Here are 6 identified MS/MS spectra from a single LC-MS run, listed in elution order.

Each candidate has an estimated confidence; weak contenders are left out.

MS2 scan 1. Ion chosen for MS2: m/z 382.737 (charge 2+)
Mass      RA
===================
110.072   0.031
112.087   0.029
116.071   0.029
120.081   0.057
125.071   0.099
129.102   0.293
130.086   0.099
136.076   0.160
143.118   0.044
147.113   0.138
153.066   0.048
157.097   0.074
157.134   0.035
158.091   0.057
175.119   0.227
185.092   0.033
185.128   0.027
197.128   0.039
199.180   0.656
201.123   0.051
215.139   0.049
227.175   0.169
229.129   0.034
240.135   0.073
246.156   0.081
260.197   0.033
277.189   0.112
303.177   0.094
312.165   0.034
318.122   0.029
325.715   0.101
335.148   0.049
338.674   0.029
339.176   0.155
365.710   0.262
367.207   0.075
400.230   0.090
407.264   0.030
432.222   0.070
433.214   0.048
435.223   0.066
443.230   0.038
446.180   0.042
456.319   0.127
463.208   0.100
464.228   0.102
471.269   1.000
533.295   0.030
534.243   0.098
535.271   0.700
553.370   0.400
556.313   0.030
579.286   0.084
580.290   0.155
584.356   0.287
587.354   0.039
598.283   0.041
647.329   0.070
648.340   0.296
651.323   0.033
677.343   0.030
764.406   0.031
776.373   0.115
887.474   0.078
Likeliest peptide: NPPPVIK (0.90)
Explained intensity: 17%
Peak assignments: 147.113 y1, 260.197 y2, 456.319 y4, 553.370 y5, 277.189 y5(2+), 325.715 y6(2+), 129.102 y1-H2O, 130.086 y1-NH3
Another precursor seems to contribute: LEKELAQC(cam)R, 3+, precursor 382.87. Ions: 175.119 y1, 335.148 y2, 463.208 y3, 534.243 y4, 647.329 y5, 776.373 y6

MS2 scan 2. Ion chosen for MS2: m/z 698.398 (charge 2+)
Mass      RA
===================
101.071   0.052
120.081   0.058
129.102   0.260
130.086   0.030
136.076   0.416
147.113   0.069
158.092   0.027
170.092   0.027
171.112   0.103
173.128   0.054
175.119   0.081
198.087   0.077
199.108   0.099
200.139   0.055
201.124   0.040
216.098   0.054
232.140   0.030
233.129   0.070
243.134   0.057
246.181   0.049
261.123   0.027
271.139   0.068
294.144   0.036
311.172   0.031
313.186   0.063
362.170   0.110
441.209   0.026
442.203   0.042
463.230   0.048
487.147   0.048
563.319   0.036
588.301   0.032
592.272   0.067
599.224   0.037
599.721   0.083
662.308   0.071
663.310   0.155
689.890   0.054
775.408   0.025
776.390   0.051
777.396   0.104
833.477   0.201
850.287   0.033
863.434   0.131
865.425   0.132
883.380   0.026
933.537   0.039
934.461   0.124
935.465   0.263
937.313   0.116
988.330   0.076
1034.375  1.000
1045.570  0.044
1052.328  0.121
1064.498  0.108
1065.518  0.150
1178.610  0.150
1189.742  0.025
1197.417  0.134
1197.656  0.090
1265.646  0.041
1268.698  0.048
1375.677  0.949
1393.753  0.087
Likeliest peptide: KATYVPVYVEVK (0.90)
Explained intensity: 17%
Peak assignments: 147.113 y1, 246.181 y2, 833.477 y7, 200.139 b2, 563.319 b5, 129.102 y1-H2O, 130.086 y1-NH3, 689.890 parent-NH3(2+), 136.076 Imm-Y

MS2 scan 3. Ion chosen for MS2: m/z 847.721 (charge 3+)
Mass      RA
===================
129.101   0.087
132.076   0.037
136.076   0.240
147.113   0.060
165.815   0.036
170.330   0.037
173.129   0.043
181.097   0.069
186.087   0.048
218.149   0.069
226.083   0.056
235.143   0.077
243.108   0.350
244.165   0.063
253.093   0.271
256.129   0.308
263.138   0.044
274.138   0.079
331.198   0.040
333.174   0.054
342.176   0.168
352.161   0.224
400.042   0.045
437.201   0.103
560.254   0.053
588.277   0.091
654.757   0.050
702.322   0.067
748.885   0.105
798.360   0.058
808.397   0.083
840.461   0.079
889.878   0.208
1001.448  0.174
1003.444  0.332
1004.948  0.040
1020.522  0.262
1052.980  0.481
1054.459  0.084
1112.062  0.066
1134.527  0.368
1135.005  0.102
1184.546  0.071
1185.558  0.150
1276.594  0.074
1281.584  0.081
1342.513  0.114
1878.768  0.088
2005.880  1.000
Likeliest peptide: SSVYVNLC(cam)DREVGTC(cam)VNPC(cam)SPK (0.90)
Explained intensity: 48%
Peak assignments: 147.113 y1, 244.165 y2, 331.198 y3, 588.277 y5, 702.322 y6, 560.254 y10(2+), 889.878 y15(2+), 2005.880 y17, 1003.444 y17(2+), 1052.980 y18(2+), 274.138 b3, 437.201 b4, 129.101 y1-H2O, 256.129 b3-H2O, 235.143 internal VY-CO, 263.138 internal VY, 136.076 Imm-Y

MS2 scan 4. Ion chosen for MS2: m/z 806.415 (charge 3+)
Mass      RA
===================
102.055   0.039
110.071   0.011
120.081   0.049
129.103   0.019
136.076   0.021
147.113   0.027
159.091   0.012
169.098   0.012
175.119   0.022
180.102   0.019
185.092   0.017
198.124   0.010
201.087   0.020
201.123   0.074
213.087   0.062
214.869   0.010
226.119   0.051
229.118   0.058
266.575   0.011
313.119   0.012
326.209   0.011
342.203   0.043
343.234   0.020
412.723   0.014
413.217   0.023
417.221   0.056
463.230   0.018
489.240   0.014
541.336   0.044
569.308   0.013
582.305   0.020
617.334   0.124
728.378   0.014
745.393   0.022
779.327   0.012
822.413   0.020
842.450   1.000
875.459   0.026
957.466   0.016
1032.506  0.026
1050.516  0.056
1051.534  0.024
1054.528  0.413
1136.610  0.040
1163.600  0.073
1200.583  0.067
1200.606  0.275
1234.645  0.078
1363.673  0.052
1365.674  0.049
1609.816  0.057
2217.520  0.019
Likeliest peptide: DLLM(ox)PVHEVLAEPDPQTVQNR (0.90)
Explained intensity: 74%
Peak assignments: 175.119 y1, 417.221 y3, 617.334 y5, 745.393 y6, 842.450 y7, 957.466 y8, 1054.528 y9, 229.118 b2, 342.203 b3, 489.240 b4, 822.413 b7, 1050.516 b9, 1163.600 b10, 582.305 b10(2+), 1234.645 b11, 1363.673 b12, 728.378 y6-NH3, 412.723 y7-H2O(2+), 413.217 y7-NH3(2+), 1032.506 b9-H2O, 201.123 a2, 185.092 internal PD-CO, 198.124 internal PQ-CO, 201.087 internal AE, 213.087 internal PD, 226.119 internal PQ, 463.230 internal PVHE, 102.055 Imm-E, 110.071 Imm-H

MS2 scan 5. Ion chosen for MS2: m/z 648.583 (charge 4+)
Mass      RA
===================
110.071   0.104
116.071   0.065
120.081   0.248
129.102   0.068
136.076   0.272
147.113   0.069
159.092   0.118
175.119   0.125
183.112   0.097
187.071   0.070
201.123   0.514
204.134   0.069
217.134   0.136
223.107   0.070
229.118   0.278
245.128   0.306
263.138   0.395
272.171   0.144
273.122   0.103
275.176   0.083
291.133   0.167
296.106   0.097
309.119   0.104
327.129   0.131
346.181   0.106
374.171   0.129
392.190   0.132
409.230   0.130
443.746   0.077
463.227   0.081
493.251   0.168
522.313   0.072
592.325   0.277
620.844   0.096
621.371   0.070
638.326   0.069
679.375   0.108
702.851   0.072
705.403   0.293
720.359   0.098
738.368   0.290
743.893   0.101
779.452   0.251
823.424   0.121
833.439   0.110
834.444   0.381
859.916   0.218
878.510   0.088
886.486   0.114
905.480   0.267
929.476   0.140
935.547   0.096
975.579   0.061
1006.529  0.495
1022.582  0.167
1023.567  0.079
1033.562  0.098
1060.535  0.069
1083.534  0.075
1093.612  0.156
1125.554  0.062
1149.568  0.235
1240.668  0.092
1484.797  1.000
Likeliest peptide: IDISYSGEHLLTIGYDGNVFLHK (0.90)
Explained intensity: 19%
Peak assignments: 147.113 y1, 929.476 y8, 1149.568 y10, 638.326 y17(3+), 1125.554 y20(2+), 229.118 b2, 129.102 y1-H2O, 201.123 a2, 110.071 Imm-H, 120.081 Imm-F, 136.076 Imm-Y
Another precursor seems to contribute: EGASLPFFASGVSAVIHPR, 3+, precursor 648.01. Ions: 175.119 y1, 187.071 b2, 272.171 y2, 409.230 y3, 522.313 y4, 779.452 y7, 878.510 y8, 1093.612 y11, 1240.668 y12, 1484.797 y14

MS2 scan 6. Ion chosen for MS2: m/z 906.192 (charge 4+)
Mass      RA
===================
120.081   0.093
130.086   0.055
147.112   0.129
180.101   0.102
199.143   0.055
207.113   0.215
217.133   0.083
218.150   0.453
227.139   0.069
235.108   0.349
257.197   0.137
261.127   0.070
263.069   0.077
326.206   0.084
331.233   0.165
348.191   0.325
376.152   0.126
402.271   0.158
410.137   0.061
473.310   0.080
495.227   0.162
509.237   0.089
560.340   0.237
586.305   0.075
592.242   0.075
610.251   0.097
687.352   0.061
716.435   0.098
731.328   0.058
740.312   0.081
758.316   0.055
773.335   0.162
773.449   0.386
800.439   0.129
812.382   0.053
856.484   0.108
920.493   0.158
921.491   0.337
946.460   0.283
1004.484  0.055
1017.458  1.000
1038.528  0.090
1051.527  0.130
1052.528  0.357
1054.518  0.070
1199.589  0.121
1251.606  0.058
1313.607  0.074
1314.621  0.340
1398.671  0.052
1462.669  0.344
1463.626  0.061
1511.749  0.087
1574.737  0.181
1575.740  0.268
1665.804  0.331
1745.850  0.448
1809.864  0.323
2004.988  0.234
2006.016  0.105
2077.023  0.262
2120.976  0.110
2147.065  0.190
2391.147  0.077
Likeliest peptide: KLVELILHMDDDQDPELAAQC(cam)AVPFPDQEER (0.90)
Explained intensity: 28%
Peak assignments: 773.335 y6, 1017.458 y8, 509.237 y8(2+), 1463.626 y25(2+), 1665.804 b14, 946.460 b16(2+), 2004.988 b17, 1038.528 b18(2+), 2147.065 b19, 812.382 b21(3+), 227.139 b4-NH3(2+), 1745.850 b15-NH3, 120.081 Imm-F

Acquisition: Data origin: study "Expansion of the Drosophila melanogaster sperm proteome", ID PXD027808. Species of origin: Drosophila melanogaster. Recorded for this sample: strain: w1118; material: sperm from seminal vesicles; time: 7 days old; medium: cornmeal medium. The peptides result from digestion with trypsin. Spectra from Q Exactive.